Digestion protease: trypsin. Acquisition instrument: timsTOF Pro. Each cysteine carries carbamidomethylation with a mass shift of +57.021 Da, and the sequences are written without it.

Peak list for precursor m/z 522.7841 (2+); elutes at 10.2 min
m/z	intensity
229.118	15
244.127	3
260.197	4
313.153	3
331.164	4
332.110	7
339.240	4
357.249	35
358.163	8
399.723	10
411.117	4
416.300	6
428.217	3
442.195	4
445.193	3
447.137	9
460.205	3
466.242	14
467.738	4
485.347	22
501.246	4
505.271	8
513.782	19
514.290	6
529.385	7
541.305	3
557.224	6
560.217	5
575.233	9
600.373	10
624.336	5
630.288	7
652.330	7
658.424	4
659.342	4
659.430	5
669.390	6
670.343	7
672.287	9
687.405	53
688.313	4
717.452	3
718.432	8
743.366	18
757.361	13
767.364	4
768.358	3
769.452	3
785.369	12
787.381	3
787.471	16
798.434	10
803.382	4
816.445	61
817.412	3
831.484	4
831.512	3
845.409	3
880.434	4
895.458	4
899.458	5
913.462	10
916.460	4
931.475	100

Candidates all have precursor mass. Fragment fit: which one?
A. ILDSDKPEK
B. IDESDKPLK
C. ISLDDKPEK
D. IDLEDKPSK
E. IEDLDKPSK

B: IDESDKPLK. Series b and y, matched ions: 2 for A, 14 for B, 2 for C, 4 for D and 4 for E.

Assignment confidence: confident, 99%
What each peak is:
y8	931.48
y7	816.45
y6	687.41
y3	357.25
y4	485.35
parent-H2O++	513.78
b2	229.12
y8++	466.24
b7	785.37
y5	600.37
y7-H2O++	399.72
y7-H2O	798.43
y8-H2O	913.46
DESD internal	447.14
b3	358.16
DES internal	332.11
y6-H2O	669.39
b5	560.22
SDK internal	331.16
y2	260.20
b8-H2O	880.43
y3-H2O	339.24
b6	688.31
b7-H2O	767.36
SDK-H2O internal	313.15
ESDK internal	460.21
DK internal	244.13
SDKP internal	428.22
b4	445.19